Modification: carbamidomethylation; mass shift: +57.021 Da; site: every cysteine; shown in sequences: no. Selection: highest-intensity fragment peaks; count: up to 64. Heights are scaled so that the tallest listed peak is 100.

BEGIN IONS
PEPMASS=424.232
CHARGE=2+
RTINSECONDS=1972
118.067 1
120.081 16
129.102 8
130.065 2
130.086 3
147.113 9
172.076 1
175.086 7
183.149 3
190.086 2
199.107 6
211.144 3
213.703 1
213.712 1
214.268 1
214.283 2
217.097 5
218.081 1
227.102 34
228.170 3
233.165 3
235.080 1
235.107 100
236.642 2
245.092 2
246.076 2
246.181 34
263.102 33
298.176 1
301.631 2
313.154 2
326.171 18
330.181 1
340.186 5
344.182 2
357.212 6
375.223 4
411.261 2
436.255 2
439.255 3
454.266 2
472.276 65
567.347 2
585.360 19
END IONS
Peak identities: 120.081 -> imm F; 129.102 -> y1-H2O; 130.086 -> y1-NH3; 147.113 -> y1; 183.149 -> int. IP-CO; 199.107 -> int. PE-CO; 211.144 -> int. IP; 227.102 -> int. PE; 228.170 -> y2-H2O; 235.107 -> a2; 236.642 -> y4²⁺; 245.092 -> b2-H2O; 246.181 -> y2; 263.102 -> b2; 326.171 -> int. PEV; 340.186 -> int. IPE; 357.212 -> y3-H2O; 375.223 -> y3; 439.255 -> int. IPEV; 454.266 -> y4-H2O; 472.276 -> y4; 567.347 -> y5-H2O; 585.360 -> y5
What it could be:
* DFIPEVK (confidence 99%)
PTMs: none
Monoisotopic mass: 846.4487 Da
Bond coverage: 5 of 6
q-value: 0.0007
Taxon: Xenopus laevis
Order taken from the database: D1-F2

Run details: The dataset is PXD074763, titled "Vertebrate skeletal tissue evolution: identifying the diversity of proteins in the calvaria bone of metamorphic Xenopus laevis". Derived from Xenopus laevis. The sample: material: calvaria bone (frontoparietal); time: stage NF60 (metamorphic tadpole). Cleavage enzyme: trypsin. These are HCD spectra acquired on Q Exactive HF-X.